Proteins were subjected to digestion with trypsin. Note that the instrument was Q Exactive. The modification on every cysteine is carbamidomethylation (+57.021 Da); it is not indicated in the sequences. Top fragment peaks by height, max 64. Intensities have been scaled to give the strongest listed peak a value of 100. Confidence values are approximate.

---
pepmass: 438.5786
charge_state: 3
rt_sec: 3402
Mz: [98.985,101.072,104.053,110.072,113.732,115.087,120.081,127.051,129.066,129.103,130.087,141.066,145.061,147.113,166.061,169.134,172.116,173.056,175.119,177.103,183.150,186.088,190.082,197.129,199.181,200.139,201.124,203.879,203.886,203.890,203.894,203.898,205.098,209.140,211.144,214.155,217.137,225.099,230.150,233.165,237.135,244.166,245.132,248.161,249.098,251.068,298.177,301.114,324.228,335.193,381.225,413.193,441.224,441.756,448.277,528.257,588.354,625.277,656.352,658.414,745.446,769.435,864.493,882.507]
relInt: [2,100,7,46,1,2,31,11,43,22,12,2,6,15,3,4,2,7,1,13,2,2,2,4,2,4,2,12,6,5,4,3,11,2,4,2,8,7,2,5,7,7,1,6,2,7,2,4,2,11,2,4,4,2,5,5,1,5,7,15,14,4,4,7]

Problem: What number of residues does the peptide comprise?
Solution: It contains 13 residues.

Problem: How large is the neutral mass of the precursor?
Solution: A neutral mass of 1312.714 Da follows from (m/z − 1.00728) × 3.

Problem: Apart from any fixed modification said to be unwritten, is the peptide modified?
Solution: No, nothing to report.

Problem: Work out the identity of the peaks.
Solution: 101.072 [a2], 110.072 [Imm-H], 120.081 [Imm-F], 129.066 [b2], 129.103 [y1-H2O], 130.087 [y1-NH3], 147.113 [y1], 177.103 [internal GF-CO], 183.150 [internal PL-CO], 186.088 [b3], 201.124 [internal LS], 205.098 [internal GF], 209.140 [internal VH-CO], 211.144 [internal PL], 225.099 [internal HS], 230.150 [y2-H2O], 237.135 [internal VH], 248.161 [y2], 298.177 [internal SPL], 324.228 [internal PLL], 335.193 [y3], 441.224 [internal GFVH], 441.756 [y8++], 448.277 [y4], 658.414 [y6], 745.446 [y7], 864.493 [y8-H2O], 882.507 [y8]

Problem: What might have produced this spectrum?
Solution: GAGFVHSPLLSTK (confidence 0.99)

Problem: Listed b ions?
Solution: b2 and b3.

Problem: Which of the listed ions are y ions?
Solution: y1, y2, y3, y4, y6, y7 and y8.

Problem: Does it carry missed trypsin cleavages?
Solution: None were missed.

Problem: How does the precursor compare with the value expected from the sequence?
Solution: We calculate m/z 438.5786, so the error is 0.0 ppm.